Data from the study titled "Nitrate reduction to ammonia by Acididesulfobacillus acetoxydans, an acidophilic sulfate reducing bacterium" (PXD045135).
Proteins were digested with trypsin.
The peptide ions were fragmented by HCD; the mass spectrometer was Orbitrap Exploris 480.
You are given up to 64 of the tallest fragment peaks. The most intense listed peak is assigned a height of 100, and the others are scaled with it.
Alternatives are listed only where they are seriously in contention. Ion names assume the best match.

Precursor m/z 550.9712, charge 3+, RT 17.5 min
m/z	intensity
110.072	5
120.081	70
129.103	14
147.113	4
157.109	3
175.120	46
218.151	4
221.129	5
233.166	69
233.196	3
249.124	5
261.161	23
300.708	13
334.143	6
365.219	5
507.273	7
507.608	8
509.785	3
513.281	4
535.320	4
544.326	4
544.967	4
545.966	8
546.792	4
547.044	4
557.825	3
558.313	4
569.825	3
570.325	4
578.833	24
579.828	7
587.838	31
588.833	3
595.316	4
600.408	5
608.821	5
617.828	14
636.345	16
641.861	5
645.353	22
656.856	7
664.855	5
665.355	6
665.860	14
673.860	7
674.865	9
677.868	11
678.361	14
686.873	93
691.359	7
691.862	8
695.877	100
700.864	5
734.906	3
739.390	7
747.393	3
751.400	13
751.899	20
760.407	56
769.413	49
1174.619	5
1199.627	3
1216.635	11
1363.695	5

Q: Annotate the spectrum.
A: [(120.081, "Imm-F"), (157.109, "y1-H2O"), (175.120, "y1"), (221.129, "int(FT-CO)"), (233.166, "a2"), (249.124, "int(FT)"), (261.161, "b2"), (300.708, "y4^2"), (535.320, "y9-H2O^2"), (544.326, "y9^2"), (544.967, "parent-H2O^3"), (578.833, "y10-H2O^2"), (587.838, "y10^2"), (600.408, "y4"), (636.345, "y11-H2O^2"), (645.353, "y11^2"), (686.873, "y12-H2O^2"), (695.877, "y12^2"), (760.407, "y13-H2O^2"), (769.413, "y13^2")]

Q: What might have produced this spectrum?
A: IFTDSTTVADRLRR
Confidence: secure